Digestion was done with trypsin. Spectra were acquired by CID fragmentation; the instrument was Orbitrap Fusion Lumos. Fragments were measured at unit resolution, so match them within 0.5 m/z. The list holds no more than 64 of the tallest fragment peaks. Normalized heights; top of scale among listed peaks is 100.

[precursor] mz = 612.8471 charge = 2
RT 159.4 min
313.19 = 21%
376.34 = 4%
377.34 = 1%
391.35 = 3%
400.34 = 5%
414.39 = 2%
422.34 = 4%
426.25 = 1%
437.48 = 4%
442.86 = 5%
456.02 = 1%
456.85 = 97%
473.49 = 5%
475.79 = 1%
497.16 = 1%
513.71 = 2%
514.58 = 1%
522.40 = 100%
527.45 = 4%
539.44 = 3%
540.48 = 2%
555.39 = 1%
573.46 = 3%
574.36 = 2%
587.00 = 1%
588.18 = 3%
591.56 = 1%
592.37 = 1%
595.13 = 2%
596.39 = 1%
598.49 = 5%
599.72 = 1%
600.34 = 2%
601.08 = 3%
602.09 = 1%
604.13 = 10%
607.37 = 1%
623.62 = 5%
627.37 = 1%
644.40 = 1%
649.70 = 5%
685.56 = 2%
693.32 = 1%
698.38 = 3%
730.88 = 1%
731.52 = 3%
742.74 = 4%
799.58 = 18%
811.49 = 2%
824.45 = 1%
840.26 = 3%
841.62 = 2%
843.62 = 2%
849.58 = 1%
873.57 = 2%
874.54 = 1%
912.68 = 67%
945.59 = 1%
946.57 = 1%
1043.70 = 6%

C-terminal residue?
Tyrosine (Y).

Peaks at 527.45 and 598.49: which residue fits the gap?
They sit 71.04 apart, and that matches alanine (A) (residue mass 71.04).

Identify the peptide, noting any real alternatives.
{"(+229.16)-AIIASNIMY": "very strong"}

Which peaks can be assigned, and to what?
912.68 b7 | 313.19 y2 | 799.58 b6 | 604.13 p-H2O^2+ | 1043.70 b8 | 598.49 b4 | 527.45 b3 | 698.38 y6

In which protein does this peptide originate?
Exportin-1 (XPO1, O14980), residues 538 to 546.

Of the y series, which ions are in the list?
y2 and y6.

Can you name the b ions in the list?
b3, b4, b6, b7 and b8.